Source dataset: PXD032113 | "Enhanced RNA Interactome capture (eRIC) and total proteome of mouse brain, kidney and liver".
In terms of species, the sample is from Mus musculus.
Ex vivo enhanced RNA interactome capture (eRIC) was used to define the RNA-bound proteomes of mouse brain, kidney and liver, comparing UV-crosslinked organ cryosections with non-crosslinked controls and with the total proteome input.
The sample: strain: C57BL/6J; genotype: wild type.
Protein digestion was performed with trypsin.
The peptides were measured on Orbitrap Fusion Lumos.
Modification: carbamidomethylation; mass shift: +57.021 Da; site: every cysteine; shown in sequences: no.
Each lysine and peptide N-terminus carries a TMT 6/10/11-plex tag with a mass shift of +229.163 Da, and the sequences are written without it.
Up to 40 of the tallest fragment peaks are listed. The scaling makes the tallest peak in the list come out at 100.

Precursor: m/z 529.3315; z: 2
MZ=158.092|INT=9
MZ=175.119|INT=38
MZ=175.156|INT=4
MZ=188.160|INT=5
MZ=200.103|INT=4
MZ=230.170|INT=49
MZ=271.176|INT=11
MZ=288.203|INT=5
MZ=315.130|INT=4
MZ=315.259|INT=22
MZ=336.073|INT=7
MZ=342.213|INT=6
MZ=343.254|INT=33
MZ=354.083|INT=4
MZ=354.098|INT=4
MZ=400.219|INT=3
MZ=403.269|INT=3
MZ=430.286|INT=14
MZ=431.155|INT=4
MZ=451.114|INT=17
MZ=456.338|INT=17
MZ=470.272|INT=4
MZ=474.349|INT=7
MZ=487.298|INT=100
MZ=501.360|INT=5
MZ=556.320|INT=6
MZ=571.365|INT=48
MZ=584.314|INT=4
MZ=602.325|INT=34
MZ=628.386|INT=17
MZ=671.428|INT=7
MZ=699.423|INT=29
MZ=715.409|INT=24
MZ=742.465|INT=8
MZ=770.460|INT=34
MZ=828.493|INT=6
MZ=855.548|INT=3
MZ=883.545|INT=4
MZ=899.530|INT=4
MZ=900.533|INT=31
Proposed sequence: ILDAQLR
Reliability: 0.65
Alternative assignments: none of these, 0.35
Neutral mass: 1056.648 Da
Ion assignments: {"158.092": "y1-NH3", "175.119": "y1", "200.103": "internal-AQ", "230.170": "whole tag", "271.176": "y2-NH3", "288.203": "y2", "315.130": "internal-DAQ", "315.259": "a1", "343.254": "b1", "456.338": "b2", "470.272": "y4-NH3", "487.298": "y4", "571.365": "b3", "584.314": "y5-H2O", "602.325": "y5", "715.409": "y6", "742.465": "a5", "770.460": "b5", "855.548": "a6", "883.545": "b6"}